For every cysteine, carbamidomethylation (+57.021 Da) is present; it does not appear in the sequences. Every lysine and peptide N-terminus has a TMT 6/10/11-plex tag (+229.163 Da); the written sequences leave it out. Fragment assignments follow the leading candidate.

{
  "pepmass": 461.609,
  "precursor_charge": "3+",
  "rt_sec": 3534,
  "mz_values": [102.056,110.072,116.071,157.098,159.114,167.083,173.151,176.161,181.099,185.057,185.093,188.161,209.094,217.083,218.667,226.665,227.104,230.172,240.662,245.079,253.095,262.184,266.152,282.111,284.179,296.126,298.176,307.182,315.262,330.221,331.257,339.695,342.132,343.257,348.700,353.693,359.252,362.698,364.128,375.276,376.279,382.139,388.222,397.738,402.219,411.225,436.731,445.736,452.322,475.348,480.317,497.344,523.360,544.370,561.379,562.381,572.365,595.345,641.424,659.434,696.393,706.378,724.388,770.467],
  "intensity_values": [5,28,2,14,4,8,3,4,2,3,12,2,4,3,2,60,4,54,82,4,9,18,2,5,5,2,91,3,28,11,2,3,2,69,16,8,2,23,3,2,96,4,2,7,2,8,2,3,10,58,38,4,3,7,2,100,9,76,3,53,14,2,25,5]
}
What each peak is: {"E immonium": 102.056, "H immonium": 110.072, "int. PS-CO": 157.098, "int. PS-H2O": 167.083, "int. PS": 185.093, "int. EP-H2O": 209.094, "int. DE-CO": 217.083, "int. EP": 227.104, "whole tag": 230.172, "b2++": 240.662, "int. DE": 245.079, "int. HD": 253.095, "b3++": 298.176, "a1": 315.262, "y4++": 330.221, "int. DEP": 342.132, "b1": 343.257, "b4-H2O++": 353.693, "y1-NH3": 359.252, "b4++": 362.698, "int. HDE-H2O": 364.128, "y1": 376.279, "int. HDE": 382.139, "b5-H2O++": 402.219, "b5++": 411.225, "b6-H2O++": 445.736, "a2": 452.322, "y2": 475.348, "b2": 480.317, "y3-H2O": 544.370, "y3": 562.381, "b3": 595.345, "y4-H2O": 641.424, "y4": 659.434, "a4": 696.393, "b4-H2O": 706.378, "b4": 724.388, "y5-H2O": 770.467}
Top candidate: IHDEPSVK
Certainty: 99%
Modified residues: only the fixed ones; Calculated monoisotopic mass: 1381.7971 Da; Share of listed intensity explained: 85%; Backbone bonds with an ion: 7 of 7; Protein: YibE/F family protein (Dhaf_4236, B8FUH3); Position in protein: 400-407; Measured neutral mass: 1381.805 Da

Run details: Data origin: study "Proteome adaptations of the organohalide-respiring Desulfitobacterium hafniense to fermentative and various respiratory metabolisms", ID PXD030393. Origin (species): Desulfitobacterium hafniense DCB-2. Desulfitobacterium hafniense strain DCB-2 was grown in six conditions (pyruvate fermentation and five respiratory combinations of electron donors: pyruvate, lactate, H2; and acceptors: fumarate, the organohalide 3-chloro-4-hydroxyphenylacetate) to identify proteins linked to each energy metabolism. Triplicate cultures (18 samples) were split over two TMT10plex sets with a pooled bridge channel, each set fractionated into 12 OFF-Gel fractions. The digestion used trypsin. The fragmentation method was HCD, and the measurements were made on Orbitrap Fusion Lumos.